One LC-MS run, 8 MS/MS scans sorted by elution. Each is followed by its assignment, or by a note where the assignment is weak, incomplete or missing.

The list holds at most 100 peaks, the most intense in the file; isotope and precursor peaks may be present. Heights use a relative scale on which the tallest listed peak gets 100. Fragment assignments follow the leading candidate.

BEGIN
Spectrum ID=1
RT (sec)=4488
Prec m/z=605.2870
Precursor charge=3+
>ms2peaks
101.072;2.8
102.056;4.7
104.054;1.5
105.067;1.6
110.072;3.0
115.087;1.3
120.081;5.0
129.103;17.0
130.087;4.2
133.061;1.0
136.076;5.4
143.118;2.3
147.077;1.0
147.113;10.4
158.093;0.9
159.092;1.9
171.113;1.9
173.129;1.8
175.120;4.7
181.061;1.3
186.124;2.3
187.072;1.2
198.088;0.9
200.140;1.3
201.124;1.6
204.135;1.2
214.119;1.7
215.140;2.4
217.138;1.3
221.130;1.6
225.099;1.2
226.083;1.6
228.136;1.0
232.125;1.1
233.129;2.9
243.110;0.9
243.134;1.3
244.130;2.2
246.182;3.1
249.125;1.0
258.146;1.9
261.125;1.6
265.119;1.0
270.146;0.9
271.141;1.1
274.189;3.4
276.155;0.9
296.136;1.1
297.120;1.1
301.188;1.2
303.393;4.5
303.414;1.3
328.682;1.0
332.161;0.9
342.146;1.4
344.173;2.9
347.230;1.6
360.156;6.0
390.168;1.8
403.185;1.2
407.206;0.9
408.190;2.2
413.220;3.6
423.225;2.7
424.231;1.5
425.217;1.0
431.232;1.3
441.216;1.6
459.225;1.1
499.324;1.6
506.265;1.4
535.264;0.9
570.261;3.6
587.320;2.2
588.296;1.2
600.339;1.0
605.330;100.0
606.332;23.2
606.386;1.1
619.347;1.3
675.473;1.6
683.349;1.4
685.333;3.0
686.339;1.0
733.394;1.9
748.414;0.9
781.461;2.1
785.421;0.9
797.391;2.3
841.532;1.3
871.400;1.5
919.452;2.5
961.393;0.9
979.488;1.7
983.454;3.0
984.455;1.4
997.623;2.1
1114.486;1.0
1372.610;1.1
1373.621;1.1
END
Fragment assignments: a1 = 101.072; imm(E) = 102.056; imm(M) = 104.054; imm(F) = 120.081; y1-18 = 129.103; y1-17 = 130.087; imm(Y) = 136.076; y1 = 147.113; b2-18 = 225.099; b2-17 = 226.083; b2 = 243.110; y2-18 = 258.146; b5^2+ = 270.146; y2 = 276.155; b3-18 = 296.136; b3-17 = 297.120; internal PYE = 390.168; b7-18^2+ = 407.206; y3 = 423.225; y3 isotope = 424.231; b4-17 = 425.217; y4-64 = 506.265; y4 = 570.261; y5-64 = 619.347; y5 = 683.349; b6-17 = 685.333; b6-17 isotope = 686.339; y6-64 = 733.394; y6 = 797.391; b8-17 = 871.400; y8-64 = 919.452; y8 = 983.454; y8 isotope = 984.455; b10-17 = 1114.486; y11 = 1372.610; b12-18 = 1373.621
Proposed sequence: QNAKPYEGENLM[Oxidation]FEK
Certainty: 0.99
Taxon: Drosophila melanogaster | Precursor neutral mass: 1812.839 Da

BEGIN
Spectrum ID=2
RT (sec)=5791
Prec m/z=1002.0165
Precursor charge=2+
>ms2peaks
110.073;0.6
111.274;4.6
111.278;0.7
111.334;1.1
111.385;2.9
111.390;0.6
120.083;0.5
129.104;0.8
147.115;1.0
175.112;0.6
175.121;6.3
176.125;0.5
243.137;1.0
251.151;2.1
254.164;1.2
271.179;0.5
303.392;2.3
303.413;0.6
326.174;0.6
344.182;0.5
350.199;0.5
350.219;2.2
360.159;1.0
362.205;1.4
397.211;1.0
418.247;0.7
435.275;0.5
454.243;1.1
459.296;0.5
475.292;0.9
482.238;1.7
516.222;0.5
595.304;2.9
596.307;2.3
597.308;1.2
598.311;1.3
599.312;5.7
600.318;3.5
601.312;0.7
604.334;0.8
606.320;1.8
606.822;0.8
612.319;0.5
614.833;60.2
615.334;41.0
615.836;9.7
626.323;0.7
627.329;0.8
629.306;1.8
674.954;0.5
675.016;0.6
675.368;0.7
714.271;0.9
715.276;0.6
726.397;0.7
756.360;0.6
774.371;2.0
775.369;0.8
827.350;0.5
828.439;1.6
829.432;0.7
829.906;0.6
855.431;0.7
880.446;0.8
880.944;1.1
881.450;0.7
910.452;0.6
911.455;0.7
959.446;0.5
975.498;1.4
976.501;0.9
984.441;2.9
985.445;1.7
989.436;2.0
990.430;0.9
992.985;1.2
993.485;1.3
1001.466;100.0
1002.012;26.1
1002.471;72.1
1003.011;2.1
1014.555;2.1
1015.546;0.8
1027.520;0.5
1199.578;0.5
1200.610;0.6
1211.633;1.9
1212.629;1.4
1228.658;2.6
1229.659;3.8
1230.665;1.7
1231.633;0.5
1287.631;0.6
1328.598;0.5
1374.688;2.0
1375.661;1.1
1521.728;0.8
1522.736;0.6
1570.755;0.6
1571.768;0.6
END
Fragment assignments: imm(F) = 120.083; y1 = 175.121; y1 isotope = 176.125; b2 = 243.137; internal PR = 254.164; b3-18 = 326.174; b3 = 344.182; internal PFD = 360.159; b4-18 = 397.211; y10-17^2+ = 606.320; y10-17^2+ isotope = 606.822; y10^2+ = 614.833; y10^2+ isotope = 615.334; y10^2+ 2nd isotope = 615.836; b11-18^2+ = 627.329; b7-18 = 756.360; b7 = 774.371; b7 isotope = 775.369; y7 = 828.439; b15-17^2+ = 855.431; y15^2+ = 880.446; y15^2+ isotope = 880.944; y15^2+ 2nd isotope = 881.450; y8 = 975.498; y8 isotope = 976.501; prec-17^2+ = 992.985; prec-17^2+ isotope = 993.485; b9 = 1027.520; y10-17 = 1211.633; y10-17 isotope = 1212.629; y10 = 1228.658; y10 isotope = 1229.659; y10 2nd isotope = 1230.665; y13-17 = 1570.755; y13-17 isotope = 1571.768
Proposed sequence: LETAPFDPRFPNQNVTR with an M+1 precursor
Certainty: 0.90
Precursor neutral mass: 2002.018 Da (M+1 peak)

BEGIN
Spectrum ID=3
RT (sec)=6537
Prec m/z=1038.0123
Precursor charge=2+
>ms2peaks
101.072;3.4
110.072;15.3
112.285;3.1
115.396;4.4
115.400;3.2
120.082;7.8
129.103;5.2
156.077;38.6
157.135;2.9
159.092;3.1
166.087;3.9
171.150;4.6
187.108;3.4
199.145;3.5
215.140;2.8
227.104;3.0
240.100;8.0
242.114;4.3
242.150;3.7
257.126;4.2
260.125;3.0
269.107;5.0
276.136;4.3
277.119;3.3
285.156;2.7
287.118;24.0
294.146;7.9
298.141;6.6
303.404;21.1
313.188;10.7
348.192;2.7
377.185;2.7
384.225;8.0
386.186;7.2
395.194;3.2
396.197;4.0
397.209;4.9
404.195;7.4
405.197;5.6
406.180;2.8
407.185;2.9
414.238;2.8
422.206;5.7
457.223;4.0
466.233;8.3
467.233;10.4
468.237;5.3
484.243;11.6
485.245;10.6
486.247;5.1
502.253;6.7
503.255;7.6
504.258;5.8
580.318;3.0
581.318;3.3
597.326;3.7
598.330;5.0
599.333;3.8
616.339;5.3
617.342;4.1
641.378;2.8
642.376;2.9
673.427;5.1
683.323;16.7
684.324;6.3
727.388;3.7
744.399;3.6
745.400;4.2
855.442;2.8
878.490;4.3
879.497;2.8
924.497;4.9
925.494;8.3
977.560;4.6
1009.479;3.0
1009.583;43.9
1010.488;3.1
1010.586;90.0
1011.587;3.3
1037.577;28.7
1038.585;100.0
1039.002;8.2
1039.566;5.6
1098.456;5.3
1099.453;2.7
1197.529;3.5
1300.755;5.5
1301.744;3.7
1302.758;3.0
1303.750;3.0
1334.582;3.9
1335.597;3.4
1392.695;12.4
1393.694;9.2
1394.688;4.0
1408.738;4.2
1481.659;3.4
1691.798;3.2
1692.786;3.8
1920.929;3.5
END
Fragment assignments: imm(H) = 110.072; imm(F) = 120.082; y1 = 156.077; a2 = 171.150; b2 = 199.145; y2-18 = 269.107; internal VNA = 285.156; y2 = 287.118; internal PEA = 298.141; b3 = 313.188; b4 = 384.225; y3 = 386.186; internal PEAV = 397.209; y4 = 457.223; y6 = 683.323; y6 isotope = 684.324; b8 = 878.490; b8 isotope = 879.497; b9 = 977.560; y10 = 1098.456; y10 isotope = 1099.453; y11 = 1197.529; y12 = 1334.582; b13 = 1392.695; b13 isotope = 1393.694; b13 2nd isotope = 1394.688; y13 = 1481.659; y15 = 1691.798
Proposed sequence: VVNAPIFHVNADDPEAVMH
Certainty: 0.99
Taxon: Drosophila melanogaster | Precursor neutral mass: 2074.010 Da

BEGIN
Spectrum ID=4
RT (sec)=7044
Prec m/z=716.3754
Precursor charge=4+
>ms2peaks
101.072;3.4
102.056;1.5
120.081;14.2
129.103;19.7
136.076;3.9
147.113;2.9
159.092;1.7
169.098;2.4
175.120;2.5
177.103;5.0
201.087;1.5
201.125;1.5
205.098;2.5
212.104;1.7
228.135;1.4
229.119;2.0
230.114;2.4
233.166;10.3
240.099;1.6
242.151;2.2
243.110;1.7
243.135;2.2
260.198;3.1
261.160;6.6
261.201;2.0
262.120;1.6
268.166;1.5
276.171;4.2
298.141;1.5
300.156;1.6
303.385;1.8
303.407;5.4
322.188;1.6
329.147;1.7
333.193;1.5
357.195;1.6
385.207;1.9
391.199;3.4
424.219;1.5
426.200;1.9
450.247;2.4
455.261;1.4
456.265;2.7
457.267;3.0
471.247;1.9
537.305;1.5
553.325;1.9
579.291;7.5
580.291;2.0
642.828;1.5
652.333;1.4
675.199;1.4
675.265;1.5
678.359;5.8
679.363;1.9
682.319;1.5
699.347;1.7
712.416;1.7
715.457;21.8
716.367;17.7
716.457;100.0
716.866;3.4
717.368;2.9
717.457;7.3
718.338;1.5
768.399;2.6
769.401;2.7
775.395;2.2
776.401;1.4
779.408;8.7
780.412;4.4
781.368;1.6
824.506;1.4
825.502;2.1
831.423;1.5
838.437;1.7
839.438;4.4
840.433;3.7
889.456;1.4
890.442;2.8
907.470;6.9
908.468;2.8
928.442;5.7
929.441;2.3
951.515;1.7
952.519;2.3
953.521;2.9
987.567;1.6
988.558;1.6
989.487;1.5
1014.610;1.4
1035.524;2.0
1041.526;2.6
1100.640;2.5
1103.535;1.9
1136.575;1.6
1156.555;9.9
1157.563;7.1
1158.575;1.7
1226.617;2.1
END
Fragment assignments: imm(Q) = 101.072; imm(E) = 102.056; imm(F) = 120.081; y1 = 175.120; a2 = 233.166; b2 = 261.160; internal PAE = 298.141; y2 = 322.188; internal AEQ = 329.147; internal PAEQ = 426.200; y3 = 450.247; y4 = 579.291; y4 isotope = 580.291; y5 = 678.359; y24^4+ = 679.363; y6 = 779.408; y6 isotope = 780.412; y7-18 = 889.456; y7-17 = 890.442; y7 = 907.470; y7 isotope = 908.468; y8 = 1035.524; b10 = 1100.640; y9 = 1136.575
Proposed sequence: FLEATKPLLSPAEQAETQQTVEQFR with an M+1 precursor
Certainty: 0.98
Taxon: Drosophila melanogaster | Precursor neutral mass: 2861.472 Da (M+1 peak)

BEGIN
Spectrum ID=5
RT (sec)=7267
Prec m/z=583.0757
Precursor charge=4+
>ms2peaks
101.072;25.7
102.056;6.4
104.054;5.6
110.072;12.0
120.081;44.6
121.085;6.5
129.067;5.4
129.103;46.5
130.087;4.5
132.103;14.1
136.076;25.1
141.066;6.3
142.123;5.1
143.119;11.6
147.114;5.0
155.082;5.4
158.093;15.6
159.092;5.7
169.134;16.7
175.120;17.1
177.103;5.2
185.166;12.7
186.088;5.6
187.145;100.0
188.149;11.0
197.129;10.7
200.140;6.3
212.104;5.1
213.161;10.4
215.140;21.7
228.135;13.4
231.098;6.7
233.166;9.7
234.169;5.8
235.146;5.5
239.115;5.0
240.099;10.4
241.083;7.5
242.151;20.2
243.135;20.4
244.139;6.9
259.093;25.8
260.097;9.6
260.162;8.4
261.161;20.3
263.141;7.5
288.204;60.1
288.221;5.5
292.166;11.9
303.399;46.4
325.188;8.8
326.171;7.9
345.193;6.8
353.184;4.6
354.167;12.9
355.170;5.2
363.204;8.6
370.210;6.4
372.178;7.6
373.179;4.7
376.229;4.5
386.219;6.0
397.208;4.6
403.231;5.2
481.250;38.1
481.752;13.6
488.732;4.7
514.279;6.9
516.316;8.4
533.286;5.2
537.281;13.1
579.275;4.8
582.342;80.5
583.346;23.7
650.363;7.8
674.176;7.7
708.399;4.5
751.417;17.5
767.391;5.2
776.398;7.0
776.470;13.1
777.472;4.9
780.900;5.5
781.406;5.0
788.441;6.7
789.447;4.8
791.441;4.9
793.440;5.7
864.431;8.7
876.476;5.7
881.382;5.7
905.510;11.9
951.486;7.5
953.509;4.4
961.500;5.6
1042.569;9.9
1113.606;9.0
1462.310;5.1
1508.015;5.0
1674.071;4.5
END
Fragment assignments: imm(Q) = 101.072; imm(E) = 102.056; imm(H) = 110.072; imm(F) = 120.081; imm(F) isotope = 121.085; imm(Y) = 136.076; y1-17 = 158.093; y1 = 175.120; a2 = 187.145; a2 isotope = 188.149; b2-18 = 197.129; b2 = 215.140; y2 = 288.204; internal YKA = 363.204; y3 = 403.231; y4 = 516.316; y6 = 776.470; y6 isotope = 777.472; b7 = 788.441; b7 isotope = 789.447; y15^2+ = 876.476; y7 = 905.510; y8 = 1042.569; y9 = 1113.606
Proposed sequence: TLYKAPNSQLVAHEFILDIR with an M+1 precursor
Certainty: 0.99
Taxon: Drosophila melanogaster | Precursor neutral mass: 2328.274 Da (M+1 peak)

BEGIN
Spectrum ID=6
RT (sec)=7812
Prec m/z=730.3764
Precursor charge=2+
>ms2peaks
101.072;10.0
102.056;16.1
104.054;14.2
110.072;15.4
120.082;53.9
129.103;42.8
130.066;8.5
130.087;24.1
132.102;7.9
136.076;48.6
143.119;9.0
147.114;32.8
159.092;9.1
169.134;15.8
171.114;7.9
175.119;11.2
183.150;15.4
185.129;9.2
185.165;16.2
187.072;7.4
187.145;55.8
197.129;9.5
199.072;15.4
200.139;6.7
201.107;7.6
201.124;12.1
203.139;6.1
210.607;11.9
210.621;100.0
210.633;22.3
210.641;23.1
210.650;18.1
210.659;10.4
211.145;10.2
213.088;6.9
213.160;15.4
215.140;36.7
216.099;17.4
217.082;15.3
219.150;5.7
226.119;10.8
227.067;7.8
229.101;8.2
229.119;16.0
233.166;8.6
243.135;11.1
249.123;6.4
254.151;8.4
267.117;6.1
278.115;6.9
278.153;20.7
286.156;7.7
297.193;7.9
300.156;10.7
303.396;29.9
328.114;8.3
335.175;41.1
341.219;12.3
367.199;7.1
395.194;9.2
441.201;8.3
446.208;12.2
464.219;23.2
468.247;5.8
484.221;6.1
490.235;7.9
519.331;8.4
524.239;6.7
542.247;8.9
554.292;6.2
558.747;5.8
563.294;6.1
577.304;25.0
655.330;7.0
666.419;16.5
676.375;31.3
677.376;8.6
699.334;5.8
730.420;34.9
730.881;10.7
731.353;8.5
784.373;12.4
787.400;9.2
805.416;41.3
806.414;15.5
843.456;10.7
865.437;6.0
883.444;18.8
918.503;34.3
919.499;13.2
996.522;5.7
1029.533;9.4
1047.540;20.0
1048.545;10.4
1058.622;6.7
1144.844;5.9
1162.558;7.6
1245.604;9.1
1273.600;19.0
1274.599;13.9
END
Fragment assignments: imm(E) = 102.056; imm(M) = 104.054; y1-18 = 129.103; y1-17 = 130.087; y1 = 147.114; a2 = 187.145; b2-18 = 197.129; b2 = 215.140; y2 = 278.153; internal IEG = 300.156; internal T[Dehydrated]DE = 328.114; y3 = 335.175; b4-18 = 395.194; internal LT[Dehydrated]DE = 441.201; y4-18 = 446.208; y4 = 464.219; b5-18 = 524.239; b5 = 542.247; y5 = 577.304; b6 = 655.330; y6 = 676.375; y6 isotope = 677.376; b7 = 784.373; y7-18 = 787.400; y7 = 805.416; y7 isotope = 806.414; b8-18 = 865.437; b8 = 883.444; y8 = 918.503; y8 isotope = 919.499; b9 = 996.522; y9-18 = 1029.533; y9 = 1047.540; y9 isotope = 1048.545; y10 = 1162.558; y11 = 1245.604
Proposed sequence: TLT[Dehydrated]DELEVIEGMK
Certainty: 0.55
Other possibilities: TLTD[Dehydrated]ELEVIEGMK (0.30)
Taxon: Drosophila melanogaster | Precursor neutral mass: 1458.738 Da

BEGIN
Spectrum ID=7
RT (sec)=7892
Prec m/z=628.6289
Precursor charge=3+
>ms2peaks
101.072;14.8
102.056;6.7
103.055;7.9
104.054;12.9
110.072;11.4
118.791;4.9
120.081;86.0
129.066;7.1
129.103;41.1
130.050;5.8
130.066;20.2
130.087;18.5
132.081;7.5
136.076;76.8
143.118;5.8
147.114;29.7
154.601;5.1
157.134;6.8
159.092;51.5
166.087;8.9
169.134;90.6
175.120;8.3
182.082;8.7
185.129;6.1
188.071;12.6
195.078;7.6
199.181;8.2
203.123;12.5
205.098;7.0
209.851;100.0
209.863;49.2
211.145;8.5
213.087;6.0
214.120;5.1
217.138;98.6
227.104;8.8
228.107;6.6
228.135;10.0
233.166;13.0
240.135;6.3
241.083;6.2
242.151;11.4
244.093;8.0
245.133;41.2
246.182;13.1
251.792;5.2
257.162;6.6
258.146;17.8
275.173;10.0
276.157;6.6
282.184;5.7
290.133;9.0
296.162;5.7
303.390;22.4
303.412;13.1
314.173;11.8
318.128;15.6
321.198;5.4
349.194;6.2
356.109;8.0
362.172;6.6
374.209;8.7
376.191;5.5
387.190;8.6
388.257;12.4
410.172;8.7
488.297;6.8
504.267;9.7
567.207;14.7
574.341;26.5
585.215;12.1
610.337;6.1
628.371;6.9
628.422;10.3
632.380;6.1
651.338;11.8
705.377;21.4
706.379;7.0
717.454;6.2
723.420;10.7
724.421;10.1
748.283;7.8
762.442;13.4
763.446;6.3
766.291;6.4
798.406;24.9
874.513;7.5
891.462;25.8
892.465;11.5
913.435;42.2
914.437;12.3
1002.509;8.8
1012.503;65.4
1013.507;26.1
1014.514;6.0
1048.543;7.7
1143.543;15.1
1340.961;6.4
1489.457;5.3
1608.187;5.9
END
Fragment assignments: imm(Q) = 101.072; a1 = 102.056; imm(M) = 104.054; y1-18 = 129.103; y1-17 = 130.087; imm(Y) = 136.076; y1 = 147.114; imm(W) = 159.092; b2-18 = 241.083; y2-18 = 257.162; y2-17 = 258.146; y2 = 275.173; b3-18 = 356.109; y3 = 388.257; y4 = 574.341; b5-18 = 585.215; y5 = 705.377; y5 isotope = 706.379; b6-18 = 748.283; b6 = 766.291; y6 = 891.462; y6 isotope = 892.465
Proposed sequence: EEDQTYVQWMWLQK
Certainty: 0.99
Taxon: Drosophila melanogaster | Precursor neutral mass: 1882.865 Da

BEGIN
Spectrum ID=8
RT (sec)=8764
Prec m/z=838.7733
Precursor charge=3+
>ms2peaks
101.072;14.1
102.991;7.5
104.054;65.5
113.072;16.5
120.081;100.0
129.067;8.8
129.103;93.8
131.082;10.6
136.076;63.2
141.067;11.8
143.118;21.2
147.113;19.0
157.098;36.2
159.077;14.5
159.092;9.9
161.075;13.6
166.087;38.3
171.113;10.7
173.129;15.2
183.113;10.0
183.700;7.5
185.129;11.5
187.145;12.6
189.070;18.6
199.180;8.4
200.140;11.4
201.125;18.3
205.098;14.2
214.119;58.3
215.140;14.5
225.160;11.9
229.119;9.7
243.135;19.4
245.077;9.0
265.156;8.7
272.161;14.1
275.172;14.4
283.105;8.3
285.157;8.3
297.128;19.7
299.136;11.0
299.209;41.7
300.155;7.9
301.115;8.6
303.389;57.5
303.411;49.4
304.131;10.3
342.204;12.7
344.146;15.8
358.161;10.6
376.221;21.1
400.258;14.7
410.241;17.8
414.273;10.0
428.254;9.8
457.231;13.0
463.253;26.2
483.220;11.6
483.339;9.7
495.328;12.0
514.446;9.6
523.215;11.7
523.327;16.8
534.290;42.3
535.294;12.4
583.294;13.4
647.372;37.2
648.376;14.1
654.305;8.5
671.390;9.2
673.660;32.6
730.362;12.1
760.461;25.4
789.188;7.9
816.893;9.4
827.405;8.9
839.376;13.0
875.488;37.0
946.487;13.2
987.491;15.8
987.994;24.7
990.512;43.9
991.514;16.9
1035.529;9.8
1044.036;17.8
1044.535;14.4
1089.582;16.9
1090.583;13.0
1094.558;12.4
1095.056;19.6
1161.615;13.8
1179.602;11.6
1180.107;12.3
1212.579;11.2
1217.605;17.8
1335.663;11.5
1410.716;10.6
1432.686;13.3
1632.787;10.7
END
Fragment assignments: a2 = 129.103; imm(Y) = 136.076; y1 = 147.113; b2 = 157.098; y2-18 = 200.140; y2-17 = 201.125; b3 = 214.119; internal GLT = 272.161; y3 = 275.172; internal EVA = 300.155; internal IEV = 342.204; internal DDI = 344.146; y4 = 376.221; a5 = 400.258; b5-18 = 410.241; b5 = 428.254; internal DDII = 457.231; y5 = 463.253; b6-18 = 523.327; y6 = 534.290; y6 isotope = 535.294; y7 = 647.372; y7 isotope = 648.376; y8 = 760.461; y16^2+ = 816.893; y9 = 875.488; y19^2+ = 987.491; y19^2+ isotope = 987.994; y10 = 990.512; y10 isotope = 991.514; y20-17^2+ = 1035.529; y20^2+ = 1044.036; y20^2+ isotope = 1044.535; y11 = 1089.582; y11 isotope = 1090.583; y21^2+ = 1094.558; y21^2+ isotope = 1095.056; b12 = 1161.615; y23^2+ = 1179.602; y23^2+ isotope = 1180.107; y14 = 1410.716; y16 = 1632.787
Proposed sequence: GVGLTLIEVAEGYTVDDIIASTGAK with a sodium ion in place of a proton (+21.982 Da) (unlocalised)
Certainty: 0.90
Precursor neutral mass: 2513.298 Da

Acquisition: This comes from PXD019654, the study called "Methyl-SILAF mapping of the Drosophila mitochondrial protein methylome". Sample organism: Drosophila melanogaster. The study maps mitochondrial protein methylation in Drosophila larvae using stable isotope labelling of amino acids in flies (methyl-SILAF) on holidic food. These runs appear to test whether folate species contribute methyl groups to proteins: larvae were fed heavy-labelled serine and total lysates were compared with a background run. Cleaved with trypsin. Tandem mass spectra were obtained by HCD.